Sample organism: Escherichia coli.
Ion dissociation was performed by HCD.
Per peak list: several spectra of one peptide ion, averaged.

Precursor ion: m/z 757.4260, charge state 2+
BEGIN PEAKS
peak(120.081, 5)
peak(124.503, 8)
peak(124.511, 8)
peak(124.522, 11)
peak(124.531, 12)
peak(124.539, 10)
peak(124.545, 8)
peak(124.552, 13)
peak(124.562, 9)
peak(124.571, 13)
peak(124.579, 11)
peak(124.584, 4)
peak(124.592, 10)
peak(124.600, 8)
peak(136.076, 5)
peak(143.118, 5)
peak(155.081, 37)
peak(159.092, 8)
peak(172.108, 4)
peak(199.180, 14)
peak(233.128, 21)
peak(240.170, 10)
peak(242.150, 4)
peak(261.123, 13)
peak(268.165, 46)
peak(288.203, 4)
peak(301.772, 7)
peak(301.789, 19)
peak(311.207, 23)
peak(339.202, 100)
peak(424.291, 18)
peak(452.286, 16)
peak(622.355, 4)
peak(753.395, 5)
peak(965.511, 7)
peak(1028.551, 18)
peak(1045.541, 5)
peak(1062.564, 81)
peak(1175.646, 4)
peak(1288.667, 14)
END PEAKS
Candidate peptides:
- PGIAIPPSLLNMYK | 0.90
Mods: none
Molecular formula: C71H116N16O18S
Calculated mass: 1512.8374 Da
Bond coverage: 5 of 13
Source protein: Uracil-DNA glycosylase (ung, P12295)
Location: 81-94
Species: Escherichia coli
Residues the ladder does not order: P1-G2, P7-K14
Identified fragments: 136.08 -> immonium Y | 155.08 -> b2 | 240.17 -> a3 | 242.15 -> int GIA | 268.17 -> b3 | 311.21 -> a4 | 339.20 -> b4 | 424.29 -> a5 | 452.29 -> b5 | 622.36 -> int PPSLLN | 965.51 -> y8 | 1045.54 -> y9-NH3 | 1062.56 -> y9 | 1175.65 -> y10